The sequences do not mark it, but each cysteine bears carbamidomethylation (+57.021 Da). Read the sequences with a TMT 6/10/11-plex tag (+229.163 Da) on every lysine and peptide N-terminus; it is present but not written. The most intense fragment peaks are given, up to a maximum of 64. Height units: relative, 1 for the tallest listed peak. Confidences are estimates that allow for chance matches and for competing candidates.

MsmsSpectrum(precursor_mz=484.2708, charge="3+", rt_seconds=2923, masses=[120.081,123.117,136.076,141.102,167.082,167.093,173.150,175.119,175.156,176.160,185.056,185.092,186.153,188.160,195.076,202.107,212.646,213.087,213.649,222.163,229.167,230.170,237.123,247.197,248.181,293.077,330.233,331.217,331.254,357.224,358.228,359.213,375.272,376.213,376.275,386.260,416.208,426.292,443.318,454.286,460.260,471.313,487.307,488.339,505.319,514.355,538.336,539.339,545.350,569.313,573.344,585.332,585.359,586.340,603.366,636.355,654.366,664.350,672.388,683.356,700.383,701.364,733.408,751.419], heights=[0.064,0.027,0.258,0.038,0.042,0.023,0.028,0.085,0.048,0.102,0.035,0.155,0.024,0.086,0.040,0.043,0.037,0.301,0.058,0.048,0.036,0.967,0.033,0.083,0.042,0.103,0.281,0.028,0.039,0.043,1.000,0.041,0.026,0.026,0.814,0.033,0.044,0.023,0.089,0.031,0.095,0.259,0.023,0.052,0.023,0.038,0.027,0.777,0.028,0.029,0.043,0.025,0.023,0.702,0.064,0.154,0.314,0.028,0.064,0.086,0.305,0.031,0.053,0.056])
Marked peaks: 358.23 [b1]; 230.17 [whole tag]; 376.28 [y1]; 539.34 [y2]; 586.34 [b3]; 654.37 [y3]; 700.38 [b4]; 213.09 [int. PD]; 330.23 [a1]; 471.31 [b2]; 136.08 [Y immonium]; 185.09 [int. PD-CO]; 636.36 [y3-H2O]; 443.32 [a2]; 683.36 [b4-NH3]; 672.39 [a4]; 751.42 [y4]; 733.41 [y4-H2O]; 454.29 [b2-NH3]; 569.31 [b3-NH3]; 376.21 [y4++]
Plausible peptides:
1) QIDNPDYK | near certain, 99%
PTMs: only the fixed ones
Elemental formula: C59[13C]8H105N13[15N]2O20
Bonds covered: 7 of 7
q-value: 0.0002
Organism: Mus musculus
Neutral mass: 1449.791 Da

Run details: The analysed material came from Mus musculus. The sample: material: liver. Proteins were subjected to digestion with trypsin. MS/MS acquired on Q Exactive HF.